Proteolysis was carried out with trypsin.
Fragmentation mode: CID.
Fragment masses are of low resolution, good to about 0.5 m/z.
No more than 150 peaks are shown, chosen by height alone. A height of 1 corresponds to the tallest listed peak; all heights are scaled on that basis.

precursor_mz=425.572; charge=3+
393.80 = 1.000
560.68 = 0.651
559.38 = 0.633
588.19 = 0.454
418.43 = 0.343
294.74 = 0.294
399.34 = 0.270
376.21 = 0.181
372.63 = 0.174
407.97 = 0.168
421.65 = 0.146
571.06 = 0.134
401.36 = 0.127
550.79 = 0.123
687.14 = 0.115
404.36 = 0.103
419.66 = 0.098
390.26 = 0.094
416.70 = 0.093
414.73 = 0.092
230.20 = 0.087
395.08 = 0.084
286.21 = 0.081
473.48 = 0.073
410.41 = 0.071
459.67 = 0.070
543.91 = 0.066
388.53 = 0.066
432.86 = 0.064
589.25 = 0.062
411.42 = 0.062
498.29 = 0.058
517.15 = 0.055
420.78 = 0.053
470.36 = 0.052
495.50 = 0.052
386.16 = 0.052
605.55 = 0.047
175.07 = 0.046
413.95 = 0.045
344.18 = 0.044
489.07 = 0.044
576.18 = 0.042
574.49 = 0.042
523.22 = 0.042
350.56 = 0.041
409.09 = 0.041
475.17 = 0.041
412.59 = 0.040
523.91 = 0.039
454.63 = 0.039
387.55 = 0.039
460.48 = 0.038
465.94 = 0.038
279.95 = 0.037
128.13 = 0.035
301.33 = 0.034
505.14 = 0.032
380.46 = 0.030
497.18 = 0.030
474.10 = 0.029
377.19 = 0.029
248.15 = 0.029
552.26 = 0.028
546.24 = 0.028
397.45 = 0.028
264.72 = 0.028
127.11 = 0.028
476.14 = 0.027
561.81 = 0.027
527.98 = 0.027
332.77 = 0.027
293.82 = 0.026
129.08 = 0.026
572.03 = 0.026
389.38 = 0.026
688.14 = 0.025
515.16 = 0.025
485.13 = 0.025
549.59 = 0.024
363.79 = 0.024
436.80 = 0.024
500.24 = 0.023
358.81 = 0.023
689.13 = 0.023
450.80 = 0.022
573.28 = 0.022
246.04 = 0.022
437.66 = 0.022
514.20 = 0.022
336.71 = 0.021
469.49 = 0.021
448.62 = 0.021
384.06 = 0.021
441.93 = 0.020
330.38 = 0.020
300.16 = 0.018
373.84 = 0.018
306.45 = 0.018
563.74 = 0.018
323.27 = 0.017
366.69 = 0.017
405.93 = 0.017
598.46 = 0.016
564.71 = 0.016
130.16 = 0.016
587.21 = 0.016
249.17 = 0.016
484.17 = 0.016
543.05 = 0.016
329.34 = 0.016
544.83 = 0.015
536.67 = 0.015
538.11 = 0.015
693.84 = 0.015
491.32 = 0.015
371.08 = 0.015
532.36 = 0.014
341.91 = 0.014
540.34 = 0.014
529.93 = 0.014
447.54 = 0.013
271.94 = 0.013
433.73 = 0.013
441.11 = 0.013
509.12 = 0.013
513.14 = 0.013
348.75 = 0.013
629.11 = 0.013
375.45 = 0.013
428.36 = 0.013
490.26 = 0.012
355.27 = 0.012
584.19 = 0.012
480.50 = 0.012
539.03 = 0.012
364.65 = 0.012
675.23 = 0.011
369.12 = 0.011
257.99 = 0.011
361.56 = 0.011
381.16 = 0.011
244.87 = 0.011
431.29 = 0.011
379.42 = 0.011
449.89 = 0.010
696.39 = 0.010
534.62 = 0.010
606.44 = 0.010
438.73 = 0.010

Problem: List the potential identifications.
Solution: (+229.16)-VMGAVPC(+57.02)RR 98%

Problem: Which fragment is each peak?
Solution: 407.97 y7 2+, 517.15 b3 +(+229.16)-VMG, 550.79 b8 2+, 294.74 y4 2+ or b4 2+, 588.19 y4 or b4, 687.14 y5 or b5

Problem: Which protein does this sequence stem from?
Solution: C-Maf-inducing protein (Cmip, Q9D486), residues 34 to 42.

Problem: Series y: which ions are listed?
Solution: y7.

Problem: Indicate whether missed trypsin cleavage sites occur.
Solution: The count is 1, after R8.

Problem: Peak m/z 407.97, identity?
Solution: m/z 407.97 is due to y7 2+, that is, the last 7 residues (GAVPCRR), charge 2+.